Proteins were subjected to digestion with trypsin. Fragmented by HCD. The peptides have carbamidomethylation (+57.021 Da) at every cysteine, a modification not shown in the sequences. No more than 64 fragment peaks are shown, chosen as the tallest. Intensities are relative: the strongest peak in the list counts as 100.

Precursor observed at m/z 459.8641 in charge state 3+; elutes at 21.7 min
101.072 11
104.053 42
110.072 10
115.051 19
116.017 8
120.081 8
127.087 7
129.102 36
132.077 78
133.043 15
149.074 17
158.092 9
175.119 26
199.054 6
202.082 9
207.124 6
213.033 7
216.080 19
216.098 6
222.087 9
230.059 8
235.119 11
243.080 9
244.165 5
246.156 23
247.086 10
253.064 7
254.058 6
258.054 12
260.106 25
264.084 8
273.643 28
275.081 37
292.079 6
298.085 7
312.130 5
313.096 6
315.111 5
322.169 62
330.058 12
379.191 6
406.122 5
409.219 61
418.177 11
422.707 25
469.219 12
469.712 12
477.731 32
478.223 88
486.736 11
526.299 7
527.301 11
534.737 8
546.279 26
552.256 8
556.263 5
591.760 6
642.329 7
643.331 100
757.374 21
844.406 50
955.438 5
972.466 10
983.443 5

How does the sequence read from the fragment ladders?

A precursor at m/z 459.8641 with charge 3+ means a neutral mass of 1376.570 Da.

From a start of water plus a proton (19.018), the y ions read from the C-terminal end:
y1 175.119: +156.101 = R
y2 246.156: +71.037 = A
y3 409.219: +163.063 = Y
y4 546.279: +137.060 = H
y5 643.331: +97.052 = P
y6 757.374: +114.043 = N
y7 844.406: +87.032 = S
y8 972.466: +128.060 = Q
Last y ion to whole peptide (MH+): 405.11 = a gap (residues unknown)

From the N-terminus, the b series, with one proton (1.007) as its origin:
b2 275.081: +274.074 = a gap that fits C(+57.02) + N (order open)
b3 406.122: +131.041 = M

Sequence with mass gaps: <274.074>MQSNPHYAR.

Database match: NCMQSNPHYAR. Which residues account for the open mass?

274.074 Da is NC[Carbamidomethyl], whose residues add up to 274.074.
Total: 1376.571 Da calculated, 1376.570 Da from the precursor.

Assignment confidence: 99%
Fragment ions: {"175.119": "y1", "246.156": "y2", "409.219": "y3", "546.279": "y4", "273.643": "y4^2", "643.331": "y5", "322.169": "y5^2", "757.374": "y6", "379.191": "y6^2", "844.406": "y7", "422.707": "y7^2", "972.466": "y8", "486.736": "y8^2", "552.256": "y9^2", "275.081": "b2", "406.122": "b3", "158.092": "y1-NH3", "955.438": "y8-NH3", "477.731": "y8-H2O^2", "478.223": "y8-NH3^2", "258.054": "b2-NH3", "247.086": "a2", "202.082": "SN internal", "207.124": "PH-CO internal", "216.098": "QS internal", "235.119": "PH internal", "260.106": "MQ internal", "264.084": "CM-CO internal", "292.079": "CM internal", "469.219": "PHYA internal", "101.072": "imm Q", "104.053": "imm M", "110.072": "imm H", "133.043": "imm C(cam)"}